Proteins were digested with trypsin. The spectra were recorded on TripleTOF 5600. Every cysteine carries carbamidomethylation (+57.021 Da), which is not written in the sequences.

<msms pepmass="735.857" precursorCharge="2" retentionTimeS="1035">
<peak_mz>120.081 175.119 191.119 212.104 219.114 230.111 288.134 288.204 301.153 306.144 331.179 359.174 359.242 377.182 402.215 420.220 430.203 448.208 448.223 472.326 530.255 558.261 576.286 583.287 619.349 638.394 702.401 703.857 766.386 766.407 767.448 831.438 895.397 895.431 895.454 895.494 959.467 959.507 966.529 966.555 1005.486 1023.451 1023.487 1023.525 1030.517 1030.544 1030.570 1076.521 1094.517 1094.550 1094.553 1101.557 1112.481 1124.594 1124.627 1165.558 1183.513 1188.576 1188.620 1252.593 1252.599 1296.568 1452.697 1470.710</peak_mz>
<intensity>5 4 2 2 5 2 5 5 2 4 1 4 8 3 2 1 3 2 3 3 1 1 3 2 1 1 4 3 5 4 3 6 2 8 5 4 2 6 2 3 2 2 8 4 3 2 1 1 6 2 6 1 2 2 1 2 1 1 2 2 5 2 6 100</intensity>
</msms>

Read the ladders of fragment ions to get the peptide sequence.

Precursor at m/z 735.857 and 2+, hence neutral mass 1469.699 Da.

y series (read from the C-terminus; start 19.018, water plus a proton):
y1 175.119: +156.101 = R
y2 288.204: +113.085 = L/I
y3 359.242: +71.038 = A
y4 472.326: +113.084 = L/I
y5 619.349: +147.023 = M(+15.99)
y6 766.386: +147.037 = M(+15.99)
y7 895.431: +129.045 = E
y8 1023.487: +128.056 = Q
y10 1165.558: +142.071 = perhaps A + A
y11 1252.599: +87.041 = S
Gap between the last y ion and the whole peptide (MH+): 218.11 = a gap that may be A + F (this step gives no order)

b ladder, starting at 1.007 for a proton, read from the N-terminus:
b2 219.114: +218.107 = a gap that may be A + F (this step gives no order)
b3 306.144: +87.030 = S
b4 377.182: +71.038 = A
b5 448.223: +71.041 = A
b6 576.286: +128.063 = Q
b? 1112.481: +536.195 = residues not identified by this step
b? 1183.513: +71.032 = A
MH+ - H2O - last b ion: 269.18 = a gap that may be L/I + R (this step gives no order)

The steps fix [218.107]SAAQEM(+15.99)M(+15.99)LALR, where a mass stands for residues that they leave open. Read L as L or I.

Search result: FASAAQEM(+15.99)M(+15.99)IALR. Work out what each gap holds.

The gap of 218.107 is FA, calculated 218.106.
Its calculated mass is 1469.701 Da, and the precursor gives 1469.699.

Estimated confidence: firm, 99%
Marked peaks: 120.08 (immonium F); 175.12 (y1); 191.12 (a2); 212.10 (int(ASA-H2O)); 219.11 (b2); 230.11 (int(ASA)); 288.13 (b3-H2O); 288.20 (y2); 301.15 (int(ASAA)); 306.14 (b3); 359.17 (b4-H2O); 359.24 (y3); 377.18 (b4); 420.22 (a5); 430.20 (b5-H2O); 448.22 (b5); 472.33 (y4); 558.26 (b6-H2O); 576.29 (b6); 583.29 (y10^2+); 619.35 (y5); 702.40 (y6-CH4SO); 703.86 (prec-CH4SO^2+); 766.39 (y6); 831.44 (y7-CH4SO); 895.43 (y7); 959.51 (y8-CH4SO); 1005.49 (y8-H2O); 1023.49 (y8); 1030.54 (y9-CH4SO); 1076.52 (y9-H2O); 1094.55 (y9); 1112.48 (b10); 1165.56 (y10); 1183.51 (b11); 1188.62 (y11-CH4SO); 1252.60 (y11); 1296.57 (b12); 1470.71 (prec)